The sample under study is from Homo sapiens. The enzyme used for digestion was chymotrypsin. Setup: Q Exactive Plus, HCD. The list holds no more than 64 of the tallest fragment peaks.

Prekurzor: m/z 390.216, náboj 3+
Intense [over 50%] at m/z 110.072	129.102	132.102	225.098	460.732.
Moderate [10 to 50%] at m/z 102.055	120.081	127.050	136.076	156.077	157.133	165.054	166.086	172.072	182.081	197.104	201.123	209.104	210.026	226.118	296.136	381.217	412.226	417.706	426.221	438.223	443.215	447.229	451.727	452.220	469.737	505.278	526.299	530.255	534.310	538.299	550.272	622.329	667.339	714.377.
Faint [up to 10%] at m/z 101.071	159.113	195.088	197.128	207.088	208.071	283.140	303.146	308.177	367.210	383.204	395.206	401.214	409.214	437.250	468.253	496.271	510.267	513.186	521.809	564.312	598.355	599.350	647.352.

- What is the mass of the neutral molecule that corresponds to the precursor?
  Subtract 1.00728 from the m/z and multiply the result by 3: 1167.626 Da.

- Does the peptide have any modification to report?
  None.

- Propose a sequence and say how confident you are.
  GNKTEIAHSVL
Posterior probability: 0.99

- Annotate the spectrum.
  y1 (132.102), y5 (526.299), b2 (172.072), b4 (401.214), b5 (530.255), b7 (714.377), b8(2+) (426.221), b9(2+) (469.737), y4-H2O (437.250), b3-NH3 (283.140), b4-H2O (383.204), b8-NH3(2+) (417.706), b9-H2O(2+) (460.732), b10-H2O(2+) (510.267), AHS internal (296.136), AHSV internal (395.206), immonium E (102.055), immonium H (110.072)

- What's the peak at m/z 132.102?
  The peak at m/z 132.102 belongs to y1, i.e. the last residue (L), charge 1+.

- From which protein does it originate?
  Peroxisomal 2,4-dienoyl-CoA reductase [(3E)-enoyl-CoA-producing] (DECR2, Q9NUI1), residues 240 to 250.

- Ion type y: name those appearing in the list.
  y1 and y5.